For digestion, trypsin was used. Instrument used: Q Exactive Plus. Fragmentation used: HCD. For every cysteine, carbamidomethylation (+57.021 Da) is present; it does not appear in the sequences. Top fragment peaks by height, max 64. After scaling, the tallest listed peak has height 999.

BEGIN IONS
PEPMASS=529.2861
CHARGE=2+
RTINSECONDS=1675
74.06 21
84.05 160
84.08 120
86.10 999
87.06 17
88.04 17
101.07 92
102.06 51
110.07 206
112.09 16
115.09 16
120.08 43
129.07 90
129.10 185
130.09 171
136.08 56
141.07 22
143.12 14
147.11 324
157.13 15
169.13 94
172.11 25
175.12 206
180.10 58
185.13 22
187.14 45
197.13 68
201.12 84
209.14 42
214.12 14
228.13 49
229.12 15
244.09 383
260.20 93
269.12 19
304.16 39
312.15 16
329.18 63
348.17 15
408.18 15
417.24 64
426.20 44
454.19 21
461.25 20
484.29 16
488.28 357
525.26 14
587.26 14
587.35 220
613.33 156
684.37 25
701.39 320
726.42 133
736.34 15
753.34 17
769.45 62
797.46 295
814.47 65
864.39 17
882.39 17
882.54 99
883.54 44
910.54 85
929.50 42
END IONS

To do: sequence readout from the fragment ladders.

The precursor at m/z 529.2861, charge 2+, has a neutral mass of 1056.558 Da.

y series, reading in from the C-terminus, initial value water plus a proton (19.018):
y1 175.12: +156.10 = R
y2 304.16: +129.04 = E
y3 417.24: +113.08 = L/I
y4 488.28: +71.04 = A
y5 587.35: +99.07 = V
y6 701.39: +114.04 = N
y7 814.47: +113.08 = L/I
y8 929.50: +115.03 = D
What remains between the final y ion and the whole peptide (MH+)? 128.06 = a gap (could be Q, or A + G, in either order)

b-ion series, N-terminus onward, starting at 1.007 (a proton):
b? 129.07: +128.06 = a gap (could be Q, or A + G, in either order)
b? 244.09: +115.02 = D

Reading, N- to C-terminus: [128.06 Da]DLNVALER (unresolved stretches are given as masses). Read L as L or I.

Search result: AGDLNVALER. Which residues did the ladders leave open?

128.06: AG, 128.059 by calculation
Peptide mass: 1056.556 Da (calculated).

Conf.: high
Ion assignments: 175.12: y1 | 304.16: y2 | 417.24: y3 | 488.28: y4 | 587.35: y5 | 701.39: y6 | 814.47: y7 | 929.50: y8 | 129.07: b2 | 244.09: b3 | 684.37: y6-NH3 | 797.46: y7-NH3 | 454.19: b5-NH3 | 101.07: a2 | 157.13: int. AL-CO | 185.13: int. AL | 201.12: int. DL-CO | 214.12: int. NV | 228.13: int. LN | 229.12: int. DL | 84.05: immonium E-H2O | 86.10: immonium L/I | 87.06: immonium N | 88.04: immonium D | 102.06: immonium E | 112.09: immonium R-NH3
Probably co-isolated: REVVELAIK, charge 2, m/z 528.82; its peaks: 147.11: y1 | 260.20: y2 | 484.29: b4 | 613.33: b5 | 726.42: b6 | 910.54: b8